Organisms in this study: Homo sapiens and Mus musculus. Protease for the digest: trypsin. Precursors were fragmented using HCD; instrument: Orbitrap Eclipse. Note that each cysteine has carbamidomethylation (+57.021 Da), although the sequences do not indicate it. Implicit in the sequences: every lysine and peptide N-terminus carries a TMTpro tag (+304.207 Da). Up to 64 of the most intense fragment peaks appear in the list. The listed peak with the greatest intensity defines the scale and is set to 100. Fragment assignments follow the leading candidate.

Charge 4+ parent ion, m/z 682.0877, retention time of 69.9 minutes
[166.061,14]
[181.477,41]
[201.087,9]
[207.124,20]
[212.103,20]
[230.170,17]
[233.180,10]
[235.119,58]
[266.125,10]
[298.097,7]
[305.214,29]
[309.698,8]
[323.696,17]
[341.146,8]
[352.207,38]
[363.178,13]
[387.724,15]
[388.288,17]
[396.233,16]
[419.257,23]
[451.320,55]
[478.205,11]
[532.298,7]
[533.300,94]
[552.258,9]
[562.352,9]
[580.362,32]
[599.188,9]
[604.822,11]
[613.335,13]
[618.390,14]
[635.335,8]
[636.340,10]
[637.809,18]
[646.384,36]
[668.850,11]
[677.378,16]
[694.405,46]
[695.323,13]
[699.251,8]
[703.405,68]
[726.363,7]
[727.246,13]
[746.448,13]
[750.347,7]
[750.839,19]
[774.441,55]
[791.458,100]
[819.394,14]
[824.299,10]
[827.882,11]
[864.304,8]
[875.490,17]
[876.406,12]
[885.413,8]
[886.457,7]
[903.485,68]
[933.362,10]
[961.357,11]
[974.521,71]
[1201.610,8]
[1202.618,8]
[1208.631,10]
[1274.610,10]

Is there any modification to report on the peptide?
Yes. Modification entry: deamidation on N11.

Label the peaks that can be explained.
451.320 [y1 +K]; 580.362 [y2 +E]; 694.405 [y3 +N]; 791.458 [y4 +P]; 396.233 [y4(2+)]; 1274.610 [y8]; 637.809 [y8(2+)]; 695.323 [y9(2+) +N(+0.98)]; 827.882 [y11(2+) +HQ]; 552.258 [y11(3+)]; 876.406 [y12(2+) +P]; 419.257 [b1 +N]; 533.300 [b2 +N]; 646.384 [b3 +L]; 703.405 [b4 +G]; 774.441 [b5 +A]; 903.485 [b6 +E]; 974.521 [b7 +A]; 1208.631 [b9 +PH]; 604.822 [b9(2+)]; 668.850 [b10(2+) +Q]; 726.363 [b11(2+) +N(+0.98)]; 819.394 [b13(2+) +GE]; 562.352 [y2-H2O]; 677.378 [y3-NH3]; 387.724 [y4-NH3(2+)]; 750.347 [y10-H2O(2+)]; 750.839 [y10-NH3(2+)]; 886.457 [b6-NH3]; 618.390 [a3]; 746.448 [a5]; 875.490 [a6]; 201.087 [internal AE]; 207.124 [internal PH-CO]; 212.103 [internal PN]; 235.119 [internal PH]; 266.125 [internal HQ]; 298.097 [internal CH]; 341.146 [internal PNE]; 363.178 [internal PHQ]; 478.205 [internal PHQN(+0.98)]; 305.214 [whole tag]

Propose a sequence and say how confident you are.
NNLGAEAPHQN(+0.98)GECHPNEK
Probability: 0.99
Also possible: n/a